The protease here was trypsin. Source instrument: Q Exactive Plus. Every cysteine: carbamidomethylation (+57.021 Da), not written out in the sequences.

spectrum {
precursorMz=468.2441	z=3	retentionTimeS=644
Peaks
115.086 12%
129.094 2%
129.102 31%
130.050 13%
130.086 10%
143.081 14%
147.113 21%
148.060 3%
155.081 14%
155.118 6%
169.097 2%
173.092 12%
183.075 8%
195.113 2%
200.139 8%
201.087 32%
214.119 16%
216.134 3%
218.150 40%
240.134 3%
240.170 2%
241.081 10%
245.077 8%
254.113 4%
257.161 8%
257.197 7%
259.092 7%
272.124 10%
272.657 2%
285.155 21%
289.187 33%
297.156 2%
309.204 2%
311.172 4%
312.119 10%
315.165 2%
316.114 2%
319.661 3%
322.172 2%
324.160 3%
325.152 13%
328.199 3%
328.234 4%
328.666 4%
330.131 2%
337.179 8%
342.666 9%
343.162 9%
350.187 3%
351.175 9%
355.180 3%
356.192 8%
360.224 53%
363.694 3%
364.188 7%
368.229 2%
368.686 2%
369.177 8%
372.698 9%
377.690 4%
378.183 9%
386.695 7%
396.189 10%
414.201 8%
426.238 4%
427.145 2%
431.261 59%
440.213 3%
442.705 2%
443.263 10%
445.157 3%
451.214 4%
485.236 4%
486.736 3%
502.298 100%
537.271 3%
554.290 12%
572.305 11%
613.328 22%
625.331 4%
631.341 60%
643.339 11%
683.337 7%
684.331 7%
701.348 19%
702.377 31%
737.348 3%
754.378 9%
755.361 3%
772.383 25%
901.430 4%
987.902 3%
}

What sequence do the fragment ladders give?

In neutral form, the 3+ precursor at m/z 468.2441 has a mass of 1401.710 Da.

y series, C-terminal residue first, counted from water plus a proton (19.018):
y1 147.113: +128.095 = K
y2 218.150: +71.037 = A
y3 289.187: +71.037 = A
y4 360.224: +71.037 = A
y5 431.261: +71.037 = A
y6 502.298: +71.037 = A
y7 631.341: +129.043 = E
y8 702.377: +71.036 = A
From: last y ion; to: whole peptide (MH+); difference: 700.34 = an unassigned stretch

b series, read from the N-terminus, beginning at a proton (1.007):
b2 257.197: +256.190 = tentatively K + K
b3 328.234: +71.037 = A
b4 443.263: +115.029 = D
b5 572.305: +129.042 = E
b6 701.348: +129.043 = E
b7 772.383: +71.035 = A
b8 901.430: +129.047 = E

From these steps alone: [256.190]ADEEAEAAAAAK.

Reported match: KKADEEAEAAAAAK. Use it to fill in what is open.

256.190 Da is KK, whose residues add up to 256.190.
The peptide's calculated mass is 1401.710 Da.

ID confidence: confident, 99%
Ion assignments: 115.086 = internal AA-28, 129.102 = b(2)^2+, 130.086 = y(1)-17, 143.081 = internal AA, 147.113 = y(1), 173.092 = internal EA-28, 183.075 = internal EA-18, 200.139 = y(2)-18, 201.087 = internal EA, 214.119 = internal AAA, 216.134 = y(5)^2+, 218.150 = y(2), 240.170 = b(2)-17, 241.081 = internal EE-18, 245.077 = internal DE, 254.113 = internal AEA-18, 257.197 = b(2), 259.092 = internal EE, 272.124 = internal AEA, 285.155 = internal AAAA, 289.187 = y(3), 312.119 = internal EEA-18, 315.165 = internal KAD, 316.114 = internal ADE, 328.234 = b(3), 330.131 = internal EEA, 342.666 = b(6)-17^2+, 343.162 = internal AEAA, 351.175 = b(6)^2+, 360.224 = y(4), 377.690 = b(7)-18^2+, 378.183 = b(7)-17^2+, 386.695 = b(7)^2+, 426.238 = b(4)-17, 431.261 = y(5), 442.705 = b(8)-17^2+, 443.263 = b(4), 445.157 = internal ADEE, 451.214 = b(8)^2+, 486.736 = b(9)^2+, 502.298 = y(6), 554.290 = b(5)-18, 572.305 = b(5), 613.328 = y(7)-18, 631.341 = y(7), 683.337 = b(6)-18, 701.348 = b(6), 702.377 = y(8), 754.378 = b(7)-18, 755.361 = b(7)-17, 772.383 = b(7), 901.430 = b(8)